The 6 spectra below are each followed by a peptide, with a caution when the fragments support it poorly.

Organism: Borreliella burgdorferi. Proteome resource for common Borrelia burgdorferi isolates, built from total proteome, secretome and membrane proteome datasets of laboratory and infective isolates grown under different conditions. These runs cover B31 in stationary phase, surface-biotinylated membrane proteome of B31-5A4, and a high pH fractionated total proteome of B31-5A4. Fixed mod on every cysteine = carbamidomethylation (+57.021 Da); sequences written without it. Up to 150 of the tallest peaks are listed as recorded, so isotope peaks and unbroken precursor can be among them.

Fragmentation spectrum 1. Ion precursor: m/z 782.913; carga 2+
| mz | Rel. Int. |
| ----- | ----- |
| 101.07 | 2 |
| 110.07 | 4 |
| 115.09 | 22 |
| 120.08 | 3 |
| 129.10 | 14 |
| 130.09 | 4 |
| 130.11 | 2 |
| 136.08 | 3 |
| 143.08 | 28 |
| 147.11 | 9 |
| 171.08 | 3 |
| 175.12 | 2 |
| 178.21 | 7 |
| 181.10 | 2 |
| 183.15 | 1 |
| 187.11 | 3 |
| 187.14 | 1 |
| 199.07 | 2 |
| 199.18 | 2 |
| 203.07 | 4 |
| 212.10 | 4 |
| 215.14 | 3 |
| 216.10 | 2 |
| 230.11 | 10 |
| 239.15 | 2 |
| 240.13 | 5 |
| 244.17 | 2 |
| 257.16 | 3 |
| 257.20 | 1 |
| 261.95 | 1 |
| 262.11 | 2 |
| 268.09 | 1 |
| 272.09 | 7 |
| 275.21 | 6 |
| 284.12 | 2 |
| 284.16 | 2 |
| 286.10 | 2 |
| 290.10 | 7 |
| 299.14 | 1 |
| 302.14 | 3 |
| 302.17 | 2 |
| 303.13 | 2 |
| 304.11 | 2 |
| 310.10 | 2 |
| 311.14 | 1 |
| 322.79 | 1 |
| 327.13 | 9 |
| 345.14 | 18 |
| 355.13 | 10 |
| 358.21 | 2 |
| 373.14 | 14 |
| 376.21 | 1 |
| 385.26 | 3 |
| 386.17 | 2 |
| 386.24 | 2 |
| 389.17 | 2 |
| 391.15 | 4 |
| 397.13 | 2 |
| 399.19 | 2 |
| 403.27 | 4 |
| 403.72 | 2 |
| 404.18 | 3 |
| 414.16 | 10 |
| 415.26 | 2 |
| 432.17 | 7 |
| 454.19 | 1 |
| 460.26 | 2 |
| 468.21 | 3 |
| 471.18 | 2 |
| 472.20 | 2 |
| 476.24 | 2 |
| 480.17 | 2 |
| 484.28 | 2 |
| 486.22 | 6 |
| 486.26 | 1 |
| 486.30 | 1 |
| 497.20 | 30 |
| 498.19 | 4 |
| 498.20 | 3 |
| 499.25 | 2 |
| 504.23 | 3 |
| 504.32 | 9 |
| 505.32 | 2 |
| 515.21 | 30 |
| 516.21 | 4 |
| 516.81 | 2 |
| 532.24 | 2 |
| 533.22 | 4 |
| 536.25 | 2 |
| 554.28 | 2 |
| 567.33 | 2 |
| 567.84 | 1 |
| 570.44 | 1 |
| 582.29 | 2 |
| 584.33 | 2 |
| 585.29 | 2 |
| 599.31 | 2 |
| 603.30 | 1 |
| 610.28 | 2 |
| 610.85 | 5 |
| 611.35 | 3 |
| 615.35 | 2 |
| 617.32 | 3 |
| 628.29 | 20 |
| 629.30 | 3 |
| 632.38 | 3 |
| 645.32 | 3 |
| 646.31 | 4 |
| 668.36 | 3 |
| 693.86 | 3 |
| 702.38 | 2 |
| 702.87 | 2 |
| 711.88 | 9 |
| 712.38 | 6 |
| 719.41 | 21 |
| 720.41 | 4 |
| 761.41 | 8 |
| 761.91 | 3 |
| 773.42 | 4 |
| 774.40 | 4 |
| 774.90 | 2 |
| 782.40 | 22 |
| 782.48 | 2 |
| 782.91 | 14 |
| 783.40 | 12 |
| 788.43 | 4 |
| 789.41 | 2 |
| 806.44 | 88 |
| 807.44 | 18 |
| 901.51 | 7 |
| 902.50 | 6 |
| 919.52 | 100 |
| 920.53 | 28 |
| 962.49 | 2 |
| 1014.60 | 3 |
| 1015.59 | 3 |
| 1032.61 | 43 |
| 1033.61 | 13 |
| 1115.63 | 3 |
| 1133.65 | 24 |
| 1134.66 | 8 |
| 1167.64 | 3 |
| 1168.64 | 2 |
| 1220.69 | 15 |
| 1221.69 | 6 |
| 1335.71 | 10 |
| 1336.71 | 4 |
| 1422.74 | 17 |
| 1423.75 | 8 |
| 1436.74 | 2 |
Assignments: y1 +K 147.11, y2 +K 275.21, y3 +Q 403.27, y4 +T 504.32, y5 +Q 632.38, y6 +S 719.41, y7 +S 806.44, y7++ 403.72, y8 +I 919.52, y8++ 460.26, y9 +I 1032.61, y9++ 516.81, y10 +T 1133.65, y10++ 567.33, y11 +S 1220.69, y11++ 610.85, y12 +D 1335.71, y12++ 668.36, y13 +S 1422.74, y13++ 711.88, y1-H2O 129.10, y1-NH3 130.09, y2-H2O 257.20, y3-H2O 385.26, y3-NH3 386.24, y4-H2O 486.30, y5-NH3 615.35, y6-NH3 702.38, y7-H2O 788.43, y7-NH3 789.41, y8-H2O 901.51, y9-H2O 1014.60, y13-H2O++ 702.87, precursor-H2O++ 773.42, internal-TI-CO 187.14, internal-SD 203.07, internal-QT-H2O 212.10, internal-TI 215.14, internal-SQ 216.10, internal-QT 230.11, internal-QK 257.16, internal-SDS-H2O 272.09, internal-STI-H2O 284.16, internal-DST-H2O 286.10, internal-SDS 290.10, internal-STI 302.17, internal-SSQ 303.13, internal-DST 304.11, internal-TQK 358.21, internal-SDST 391.15, internal-SSQT 404.18, internal-STII 415.26, internal-QTQK 486.26, immonium Q 101.07, y1-H2O isotope 130.11, y4 isotope 505.32, y10++ isotope 567.84, y11++ isotope 611.35, y13++ isotope 712.38, y6 isotope 720.41, y7 isotope 807.44, y8-H2O isotope 902.50, y8 isotope 920.53, y9-H2O isotope 1015.59, y9 isotope 1033.61, y10 isotope 1134.66, y11 isotope 1221.69, y12 isotope 1336.71, y13 isotope 1423.75
Putative peptide: [+42.0106]-VSDSTIISSQTQKK isolated at M+1 [confident, 99%]
Explained intensity: 59%

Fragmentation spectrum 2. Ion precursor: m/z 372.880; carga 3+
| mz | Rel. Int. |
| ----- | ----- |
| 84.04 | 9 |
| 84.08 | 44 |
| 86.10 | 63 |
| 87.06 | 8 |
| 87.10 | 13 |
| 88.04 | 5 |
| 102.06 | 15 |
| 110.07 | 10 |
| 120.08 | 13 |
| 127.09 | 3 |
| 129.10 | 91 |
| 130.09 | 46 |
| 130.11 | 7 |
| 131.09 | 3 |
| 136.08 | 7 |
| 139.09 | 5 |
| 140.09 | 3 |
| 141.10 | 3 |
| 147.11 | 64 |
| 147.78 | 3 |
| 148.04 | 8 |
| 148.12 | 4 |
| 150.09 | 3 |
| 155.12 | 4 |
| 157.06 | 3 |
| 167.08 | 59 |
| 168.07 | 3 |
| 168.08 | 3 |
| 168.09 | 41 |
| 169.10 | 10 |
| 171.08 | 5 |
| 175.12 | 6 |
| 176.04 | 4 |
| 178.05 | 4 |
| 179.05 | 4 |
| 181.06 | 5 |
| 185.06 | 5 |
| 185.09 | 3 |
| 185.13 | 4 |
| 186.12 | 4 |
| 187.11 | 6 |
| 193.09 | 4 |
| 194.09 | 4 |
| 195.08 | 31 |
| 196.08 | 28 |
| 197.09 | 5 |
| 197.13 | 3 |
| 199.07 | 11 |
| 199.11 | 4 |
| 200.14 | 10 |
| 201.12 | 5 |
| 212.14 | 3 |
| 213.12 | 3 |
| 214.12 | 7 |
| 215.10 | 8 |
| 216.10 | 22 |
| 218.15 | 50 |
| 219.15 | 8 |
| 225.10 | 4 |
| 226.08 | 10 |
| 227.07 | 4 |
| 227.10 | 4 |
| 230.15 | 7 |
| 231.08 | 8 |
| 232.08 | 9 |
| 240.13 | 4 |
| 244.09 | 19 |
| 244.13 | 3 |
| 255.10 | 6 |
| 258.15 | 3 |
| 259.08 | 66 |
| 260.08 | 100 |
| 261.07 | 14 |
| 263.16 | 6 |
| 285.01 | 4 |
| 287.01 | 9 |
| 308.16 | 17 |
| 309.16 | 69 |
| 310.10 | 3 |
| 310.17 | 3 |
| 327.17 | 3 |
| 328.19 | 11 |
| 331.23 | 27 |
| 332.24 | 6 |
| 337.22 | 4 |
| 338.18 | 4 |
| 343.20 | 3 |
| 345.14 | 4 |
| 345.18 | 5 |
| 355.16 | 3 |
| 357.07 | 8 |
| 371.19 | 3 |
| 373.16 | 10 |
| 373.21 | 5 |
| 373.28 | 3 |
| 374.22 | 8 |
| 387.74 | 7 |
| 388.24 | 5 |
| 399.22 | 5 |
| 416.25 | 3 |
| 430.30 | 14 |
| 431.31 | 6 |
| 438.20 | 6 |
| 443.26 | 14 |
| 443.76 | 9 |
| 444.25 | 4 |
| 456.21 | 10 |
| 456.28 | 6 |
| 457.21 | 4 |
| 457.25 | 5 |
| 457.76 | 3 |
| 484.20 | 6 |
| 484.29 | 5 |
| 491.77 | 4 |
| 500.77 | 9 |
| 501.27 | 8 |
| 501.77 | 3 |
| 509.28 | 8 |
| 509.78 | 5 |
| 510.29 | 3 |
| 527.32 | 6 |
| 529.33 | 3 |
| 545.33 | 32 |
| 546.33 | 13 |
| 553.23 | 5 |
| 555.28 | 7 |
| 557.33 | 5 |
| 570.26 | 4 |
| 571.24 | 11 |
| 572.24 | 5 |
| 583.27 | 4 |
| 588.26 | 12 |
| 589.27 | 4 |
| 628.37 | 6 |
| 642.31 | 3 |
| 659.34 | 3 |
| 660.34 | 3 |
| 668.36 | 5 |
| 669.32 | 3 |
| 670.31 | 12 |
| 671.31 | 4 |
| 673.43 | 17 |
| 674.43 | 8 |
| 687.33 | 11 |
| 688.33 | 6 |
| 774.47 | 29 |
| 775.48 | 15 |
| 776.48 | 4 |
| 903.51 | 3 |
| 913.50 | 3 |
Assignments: nothing assigned
Putative peptide: none found

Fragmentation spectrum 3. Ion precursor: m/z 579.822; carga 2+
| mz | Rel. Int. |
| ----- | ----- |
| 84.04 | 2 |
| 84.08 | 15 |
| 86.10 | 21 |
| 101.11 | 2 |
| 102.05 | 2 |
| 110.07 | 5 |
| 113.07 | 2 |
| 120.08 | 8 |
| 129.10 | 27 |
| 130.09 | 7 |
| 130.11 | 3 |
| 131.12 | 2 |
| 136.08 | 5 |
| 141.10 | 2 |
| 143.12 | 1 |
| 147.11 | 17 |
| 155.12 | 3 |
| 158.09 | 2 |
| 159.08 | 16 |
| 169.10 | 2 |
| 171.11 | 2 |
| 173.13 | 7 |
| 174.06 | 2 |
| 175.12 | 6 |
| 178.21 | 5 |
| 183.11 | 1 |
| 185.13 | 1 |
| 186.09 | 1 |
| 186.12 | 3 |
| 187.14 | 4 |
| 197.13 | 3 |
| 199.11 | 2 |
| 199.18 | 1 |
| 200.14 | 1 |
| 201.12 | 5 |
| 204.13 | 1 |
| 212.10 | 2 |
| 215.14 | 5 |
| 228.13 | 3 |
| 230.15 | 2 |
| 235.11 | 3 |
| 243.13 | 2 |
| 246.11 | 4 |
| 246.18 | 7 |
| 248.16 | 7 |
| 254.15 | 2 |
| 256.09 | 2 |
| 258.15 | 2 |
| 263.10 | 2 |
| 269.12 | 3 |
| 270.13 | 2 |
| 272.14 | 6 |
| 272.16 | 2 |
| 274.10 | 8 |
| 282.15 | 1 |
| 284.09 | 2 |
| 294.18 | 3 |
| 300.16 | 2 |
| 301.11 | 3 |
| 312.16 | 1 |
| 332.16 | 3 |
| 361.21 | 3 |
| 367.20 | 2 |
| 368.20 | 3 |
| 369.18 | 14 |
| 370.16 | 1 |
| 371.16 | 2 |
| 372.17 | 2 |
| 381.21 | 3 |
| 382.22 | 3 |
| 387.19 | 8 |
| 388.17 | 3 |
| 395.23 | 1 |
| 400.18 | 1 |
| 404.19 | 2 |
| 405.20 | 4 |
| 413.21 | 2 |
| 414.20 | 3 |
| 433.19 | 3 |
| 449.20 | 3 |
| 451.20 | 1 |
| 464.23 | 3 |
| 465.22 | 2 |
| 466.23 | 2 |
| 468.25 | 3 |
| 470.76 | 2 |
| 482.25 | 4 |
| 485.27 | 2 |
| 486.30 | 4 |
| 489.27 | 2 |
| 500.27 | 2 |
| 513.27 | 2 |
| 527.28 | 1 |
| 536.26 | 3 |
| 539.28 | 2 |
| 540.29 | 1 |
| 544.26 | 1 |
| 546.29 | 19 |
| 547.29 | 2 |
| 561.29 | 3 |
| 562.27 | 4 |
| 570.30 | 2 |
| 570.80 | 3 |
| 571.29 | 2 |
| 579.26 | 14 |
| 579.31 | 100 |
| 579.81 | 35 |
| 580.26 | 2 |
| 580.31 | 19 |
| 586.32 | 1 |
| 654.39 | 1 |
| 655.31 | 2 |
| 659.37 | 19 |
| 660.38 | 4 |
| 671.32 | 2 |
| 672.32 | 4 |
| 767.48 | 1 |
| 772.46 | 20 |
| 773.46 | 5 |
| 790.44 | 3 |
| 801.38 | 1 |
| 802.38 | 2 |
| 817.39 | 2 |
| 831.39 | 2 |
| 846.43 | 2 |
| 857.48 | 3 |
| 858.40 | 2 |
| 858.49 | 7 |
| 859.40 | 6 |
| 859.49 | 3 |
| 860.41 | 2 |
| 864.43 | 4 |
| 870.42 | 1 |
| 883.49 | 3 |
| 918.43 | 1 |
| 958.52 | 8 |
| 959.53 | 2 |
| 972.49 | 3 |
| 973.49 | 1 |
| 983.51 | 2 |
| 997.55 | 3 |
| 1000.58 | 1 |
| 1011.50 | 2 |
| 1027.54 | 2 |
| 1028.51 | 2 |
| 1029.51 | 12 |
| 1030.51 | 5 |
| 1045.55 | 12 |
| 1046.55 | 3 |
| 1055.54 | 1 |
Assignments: y1 +R 175.12, y4 +LEE 546.29, y5 +I 659.37, y6 +L 772.46, b3 +[+42.0106]-TN[+0.9840]K 387.19, b4 +L 500.27, y1-NH3 158.09, b3-H2O 369.18, b3-NH3 370.16, immonium E-H2O 84.04, immonium K-NH3 84.08, immonium L/I 86.10, immonium K 101.11, immonium E 102.05, y4 isotope 547.29, y5 isotope 660.38, y6 isotope 773.46
Putative peptide: [+42.0106]-TN[+0.9840]KLILEER [confident, 99%]
Explained intensity: 20%

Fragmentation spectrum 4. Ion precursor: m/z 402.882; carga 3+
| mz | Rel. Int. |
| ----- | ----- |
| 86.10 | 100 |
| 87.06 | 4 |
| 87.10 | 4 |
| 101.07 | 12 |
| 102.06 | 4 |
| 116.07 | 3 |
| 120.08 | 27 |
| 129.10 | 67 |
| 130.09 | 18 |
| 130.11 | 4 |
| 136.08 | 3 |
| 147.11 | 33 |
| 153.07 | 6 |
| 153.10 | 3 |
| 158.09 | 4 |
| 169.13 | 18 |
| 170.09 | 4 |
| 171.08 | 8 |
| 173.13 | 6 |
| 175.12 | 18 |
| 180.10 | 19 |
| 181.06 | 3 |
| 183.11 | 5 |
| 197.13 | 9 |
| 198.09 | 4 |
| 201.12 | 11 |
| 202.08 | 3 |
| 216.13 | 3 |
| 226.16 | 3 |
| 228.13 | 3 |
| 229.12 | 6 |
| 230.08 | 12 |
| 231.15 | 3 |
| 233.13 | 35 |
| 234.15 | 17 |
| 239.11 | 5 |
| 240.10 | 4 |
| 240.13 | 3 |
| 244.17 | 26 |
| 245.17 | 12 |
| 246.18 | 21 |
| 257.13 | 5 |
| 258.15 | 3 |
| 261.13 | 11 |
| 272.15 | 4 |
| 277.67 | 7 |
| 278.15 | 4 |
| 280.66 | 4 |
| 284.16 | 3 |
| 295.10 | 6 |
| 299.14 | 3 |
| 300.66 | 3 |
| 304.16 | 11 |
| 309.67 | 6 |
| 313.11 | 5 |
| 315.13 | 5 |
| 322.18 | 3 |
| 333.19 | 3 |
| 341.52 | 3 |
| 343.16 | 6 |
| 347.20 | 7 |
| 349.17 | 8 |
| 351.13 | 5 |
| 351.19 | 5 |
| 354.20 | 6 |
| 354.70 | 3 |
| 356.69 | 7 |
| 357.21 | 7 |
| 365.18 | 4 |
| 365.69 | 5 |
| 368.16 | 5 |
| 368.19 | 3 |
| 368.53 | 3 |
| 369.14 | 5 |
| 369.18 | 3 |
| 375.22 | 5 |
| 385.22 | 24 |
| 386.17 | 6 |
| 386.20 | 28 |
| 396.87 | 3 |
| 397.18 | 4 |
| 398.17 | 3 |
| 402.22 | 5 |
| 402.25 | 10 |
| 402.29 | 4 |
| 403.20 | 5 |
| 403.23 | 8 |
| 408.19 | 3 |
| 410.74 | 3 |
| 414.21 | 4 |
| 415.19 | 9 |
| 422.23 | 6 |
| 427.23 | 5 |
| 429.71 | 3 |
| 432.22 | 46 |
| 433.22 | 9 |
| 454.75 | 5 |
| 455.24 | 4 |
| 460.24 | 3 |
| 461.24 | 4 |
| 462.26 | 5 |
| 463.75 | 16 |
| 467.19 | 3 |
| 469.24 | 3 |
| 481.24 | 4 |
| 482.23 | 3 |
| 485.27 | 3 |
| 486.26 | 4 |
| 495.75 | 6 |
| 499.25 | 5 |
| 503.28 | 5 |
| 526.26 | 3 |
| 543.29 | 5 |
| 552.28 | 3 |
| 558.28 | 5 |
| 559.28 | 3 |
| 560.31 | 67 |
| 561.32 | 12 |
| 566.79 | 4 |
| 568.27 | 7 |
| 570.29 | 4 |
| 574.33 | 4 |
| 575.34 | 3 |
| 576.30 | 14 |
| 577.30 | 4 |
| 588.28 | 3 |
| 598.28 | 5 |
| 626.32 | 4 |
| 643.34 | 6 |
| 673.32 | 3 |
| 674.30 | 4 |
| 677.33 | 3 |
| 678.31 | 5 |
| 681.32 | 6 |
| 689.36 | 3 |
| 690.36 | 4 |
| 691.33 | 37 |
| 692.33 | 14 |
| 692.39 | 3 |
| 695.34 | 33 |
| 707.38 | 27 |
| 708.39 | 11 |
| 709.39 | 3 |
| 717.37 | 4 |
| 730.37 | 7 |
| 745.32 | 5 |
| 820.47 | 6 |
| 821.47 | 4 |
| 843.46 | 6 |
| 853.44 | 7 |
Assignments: nothing assigned
Putative peptide: unknown

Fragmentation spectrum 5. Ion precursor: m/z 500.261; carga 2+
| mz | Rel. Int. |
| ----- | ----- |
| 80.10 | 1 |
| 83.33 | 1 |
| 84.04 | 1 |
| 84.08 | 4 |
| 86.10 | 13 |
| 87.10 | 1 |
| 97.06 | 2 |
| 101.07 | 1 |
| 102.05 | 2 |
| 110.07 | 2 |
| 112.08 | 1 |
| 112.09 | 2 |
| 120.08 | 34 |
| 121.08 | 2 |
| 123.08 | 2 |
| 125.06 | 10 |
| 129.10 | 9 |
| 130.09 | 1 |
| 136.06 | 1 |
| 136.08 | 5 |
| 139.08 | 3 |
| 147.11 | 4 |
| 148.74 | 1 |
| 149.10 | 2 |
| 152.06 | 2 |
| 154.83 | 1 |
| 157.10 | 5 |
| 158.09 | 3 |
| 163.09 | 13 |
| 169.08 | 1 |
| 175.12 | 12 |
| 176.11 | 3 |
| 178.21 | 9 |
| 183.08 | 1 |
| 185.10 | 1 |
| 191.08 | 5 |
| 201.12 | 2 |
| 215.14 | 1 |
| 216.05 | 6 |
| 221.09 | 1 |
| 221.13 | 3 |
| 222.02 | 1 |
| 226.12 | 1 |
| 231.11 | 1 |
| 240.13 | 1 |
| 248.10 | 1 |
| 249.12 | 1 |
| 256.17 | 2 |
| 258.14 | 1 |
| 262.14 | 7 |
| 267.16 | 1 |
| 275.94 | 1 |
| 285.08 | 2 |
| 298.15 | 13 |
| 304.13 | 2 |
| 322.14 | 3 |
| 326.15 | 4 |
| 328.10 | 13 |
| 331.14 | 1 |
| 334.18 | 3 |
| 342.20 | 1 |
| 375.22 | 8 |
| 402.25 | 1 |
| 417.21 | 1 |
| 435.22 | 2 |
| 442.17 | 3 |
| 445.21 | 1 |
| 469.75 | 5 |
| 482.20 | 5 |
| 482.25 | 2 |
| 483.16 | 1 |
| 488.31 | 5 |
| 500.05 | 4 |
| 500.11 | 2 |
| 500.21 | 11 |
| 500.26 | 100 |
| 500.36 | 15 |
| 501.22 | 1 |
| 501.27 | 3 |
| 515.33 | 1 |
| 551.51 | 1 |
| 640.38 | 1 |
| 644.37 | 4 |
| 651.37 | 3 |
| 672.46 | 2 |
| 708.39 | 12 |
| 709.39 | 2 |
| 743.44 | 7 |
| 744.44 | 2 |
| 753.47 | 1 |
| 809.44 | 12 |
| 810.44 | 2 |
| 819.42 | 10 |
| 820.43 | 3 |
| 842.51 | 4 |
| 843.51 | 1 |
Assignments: y1 +K 147.11, y2 +D 262.14, y3 +L 375.22, y4 +L 488.31, y5 +Y 651.37, y6 +G 708.39, y7 +T 809.44, y1-H2O 129.10, y1-NH3 130.09, internal-TGY-H2O 304.13, internal-TGY 322.14, internal-GYL 334.18, internal-LLD 342.20, internal-TGYL 435.22, immonium K-NH3 84.08, immonium L/I 86.10, immonium F 120.08, immonium Y 136.08, immonium L/I isotope 87.10, immonium F isotope 121.08, y6 isotope 709.39, y7 isotope 810.44
Putative peptide: [+42.0106]-FTGYLLDK isolated at M+1 [fairly confident, 90%]
Explained intensity: 28%

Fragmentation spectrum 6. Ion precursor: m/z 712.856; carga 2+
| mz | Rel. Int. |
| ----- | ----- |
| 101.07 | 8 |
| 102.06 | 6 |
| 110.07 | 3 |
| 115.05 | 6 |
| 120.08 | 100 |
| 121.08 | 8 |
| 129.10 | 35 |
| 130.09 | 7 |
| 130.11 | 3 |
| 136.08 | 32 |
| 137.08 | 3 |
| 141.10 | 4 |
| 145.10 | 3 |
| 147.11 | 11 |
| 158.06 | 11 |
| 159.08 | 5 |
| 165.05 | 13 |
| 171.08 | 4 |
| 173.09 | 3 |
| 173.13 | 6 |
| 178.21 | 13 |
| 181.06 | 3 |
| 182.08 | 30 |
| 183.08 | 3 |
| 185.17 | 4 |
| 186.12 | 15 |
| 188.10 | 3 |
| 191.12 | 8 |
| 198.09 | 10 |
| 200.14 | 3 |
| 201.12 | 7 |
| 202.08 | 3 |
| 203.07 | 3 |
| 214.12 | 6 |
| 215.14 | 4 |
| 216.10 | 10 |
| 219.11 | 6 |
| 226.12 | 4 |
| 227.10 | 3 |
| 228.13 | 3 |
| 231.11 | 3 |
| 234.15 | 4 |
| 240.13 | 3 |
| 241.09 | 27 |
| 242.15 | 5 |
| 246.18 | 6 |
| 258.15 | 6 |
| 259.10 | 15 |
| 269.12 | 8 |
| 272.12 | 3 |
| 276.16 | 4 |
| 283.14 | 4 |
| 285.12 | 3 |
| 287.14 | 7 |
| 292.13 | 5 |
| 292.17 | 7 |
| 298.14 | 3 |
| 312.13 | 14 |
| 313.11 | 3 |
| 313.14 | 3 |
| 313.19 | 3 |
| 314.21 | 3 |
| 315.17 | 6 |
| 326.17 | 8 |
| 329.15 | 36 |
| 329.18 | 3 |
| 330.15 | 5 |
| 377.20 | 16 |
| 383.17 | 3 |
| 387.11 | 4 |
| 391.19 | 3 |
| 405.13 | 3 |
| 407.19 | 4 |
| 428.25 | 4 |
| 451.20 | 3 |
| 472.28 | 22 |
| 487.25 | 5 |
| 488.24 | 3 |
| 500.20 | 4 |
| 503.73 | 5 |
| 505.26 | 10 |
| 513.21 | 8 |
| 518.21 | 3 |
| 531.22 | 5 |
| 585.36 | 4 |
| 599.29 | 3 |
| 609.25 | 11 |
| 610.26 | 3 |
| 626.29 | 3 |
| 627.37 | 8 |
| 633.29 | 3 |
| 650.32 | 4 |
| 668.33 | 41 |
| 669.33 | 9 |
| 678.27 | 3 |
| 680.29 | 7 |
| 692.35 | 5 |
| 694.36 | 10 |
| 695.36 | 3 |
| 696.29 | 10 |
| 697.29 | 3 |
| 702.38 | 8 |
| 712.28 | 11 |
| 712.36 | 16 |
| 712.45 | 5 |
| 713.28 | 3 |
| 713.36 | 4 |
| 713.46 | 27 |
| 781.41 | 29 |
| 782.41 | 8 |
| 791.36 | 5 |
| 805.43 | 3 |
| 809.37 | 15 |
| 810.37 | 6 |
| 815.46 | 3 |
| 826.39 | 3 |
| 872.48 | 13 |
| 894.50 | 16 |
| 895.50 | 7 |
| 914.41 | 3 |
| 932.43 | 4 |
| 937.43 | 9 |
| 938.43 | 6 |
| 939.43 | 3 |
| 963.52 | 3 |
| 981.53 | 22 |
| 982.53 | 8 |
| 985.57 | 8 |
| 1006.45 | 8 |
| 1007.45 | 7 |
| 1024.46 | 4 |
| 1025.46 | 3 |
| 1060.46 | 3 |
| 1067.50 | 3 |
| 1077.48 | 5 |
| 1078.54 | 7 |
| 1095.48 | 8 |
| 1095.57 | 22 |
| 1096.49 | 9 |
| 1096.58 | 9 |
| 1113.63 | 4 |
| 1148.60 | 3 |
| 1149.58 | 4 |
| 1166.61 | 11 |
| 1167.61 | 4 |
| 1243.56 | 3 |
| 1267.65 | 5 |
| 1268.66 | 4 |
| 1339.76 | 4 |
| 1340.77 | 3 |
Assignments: y1 +K 147.11, y2 +E 276.16, y3 +T 377.20, y4 +Q 505.26, y5 +Y 668.33, y6 +I 781.41, y7 +L 894.50, y8 +S 981.53, y9 +N 1095.57, y10 +A 1166.61, y11 +T 1267.65, y1-H2O 129.10, y1-NH3 130.09, y2-H2O 258.15, y4-H2O 487.25, y4-NH3 488.24, y5-H2O 650.32, y8-H2O 963.52, y9-NH3 1078.54, y10-H2O 1148.60, internal-TAN-H2O 269.12, internal-TAN 287.14, internal-SLI 314.21, internal-NSL 315.17, internal-NSLI 428.25, immonium Q 101.07, immonium E 102.06, immonium Y 136.08, y1-H2O isotope 130.11, immonium Y isotope 137.08, y5 isotope 669.33, y6 isotope 782.41, y7 isotope 895.50, y8 isotope 982.53, y9 isotope 1096.58, y10-H2O isotope 1149.58, y10 isotope 1167.61, y11 isotope 1268.66
Putative peptide: [+42.0106]-N[+0.9840]TANSLIYQTEK [tentative, 50%]; [+42.0106]-NTANSLIYQTEK isolated at M+1 [tentative, 40%]
The 1 Da shift has two readings: isotope or deamidation.